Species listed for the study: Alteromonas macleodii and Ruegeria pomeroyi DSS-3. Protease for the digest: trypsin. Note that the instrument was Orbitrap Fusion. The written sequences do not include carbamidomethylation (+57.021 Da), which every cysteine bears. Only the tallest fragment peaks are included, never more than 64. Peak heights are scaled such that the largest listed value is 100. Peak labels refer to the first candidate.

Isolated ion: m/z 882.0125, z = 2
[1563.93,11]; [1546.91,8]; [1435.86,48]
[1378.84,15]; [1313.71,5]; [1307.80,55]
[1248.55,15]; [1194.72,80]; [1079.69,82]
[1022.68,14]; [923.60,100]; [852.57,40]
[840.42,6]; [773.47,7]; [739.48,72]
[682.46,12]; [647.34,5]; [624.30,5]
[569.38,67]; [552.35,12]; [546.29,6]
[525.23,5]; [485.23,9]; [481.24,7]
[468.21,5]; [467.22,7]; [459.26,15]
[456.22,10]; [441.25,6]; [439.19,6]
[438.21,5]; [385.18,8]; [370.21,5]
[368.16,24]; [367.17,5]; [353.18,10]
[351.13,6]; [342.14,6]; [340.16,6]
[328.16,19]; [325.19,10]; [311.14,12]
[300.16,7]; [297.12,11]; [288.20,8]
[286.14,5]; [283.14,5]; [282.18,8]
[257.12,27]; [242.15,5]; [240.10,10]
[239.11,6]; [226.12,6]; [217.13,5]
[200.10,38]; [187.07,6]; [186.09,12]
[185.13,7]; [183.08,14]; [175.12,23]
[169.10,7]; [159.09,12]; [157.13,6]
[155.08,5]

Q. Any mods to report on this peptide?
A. None.

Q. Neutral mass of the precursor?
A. 1762.010 Da, i.e. (m/z − 1.00728) × 2.

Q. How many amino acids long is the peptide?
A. Number of residues: 18.

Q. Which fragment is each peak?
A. y1 (175.12); y2 (288.20); y5 (569.38); y6 (682.46); y7 (739.48); y8 (852.57); y9 (923.60); y10 (1022.68); y11 (1079.69); y12 (1194.72); y13 (1307.80); y14 (1378.84); y15 (1435.86); y16 (1563.93); b2 (200.10); b3 (328.16); b4 (385.18); b5 (456.22); b9 (840.42); y5-NH3 (552.35); b2-NH3 (183.08); b3-NH3 (311.14); b4-H2O (367.17); b4-NH3 (368.16); b5-H2O (438.21); int(AL-CO) (157.13); int(PA) (169.10); int(AL) (185.13); int(QG) (186.09); int(GAL) (242.15); int(QQ) (257.12); int(LPA) (282.18); int(LDG) (286.14); int(ALD) (300.16); int(QGAL) (370.21)

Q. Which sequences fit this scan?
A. AQQGALDGVALGLPALLR
Match confidence: 0.99

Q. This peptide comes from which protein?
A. Nucleoside triphosphate pyrophosphohydrolase (SPO2469, Q5LQL9, Ruegeria pomeroyi), residues 138 to 155.

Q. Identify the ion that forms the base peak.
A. Peak m/z 923.60 -> y9: the last 9 residues (ALGLPALLR), charge 1+.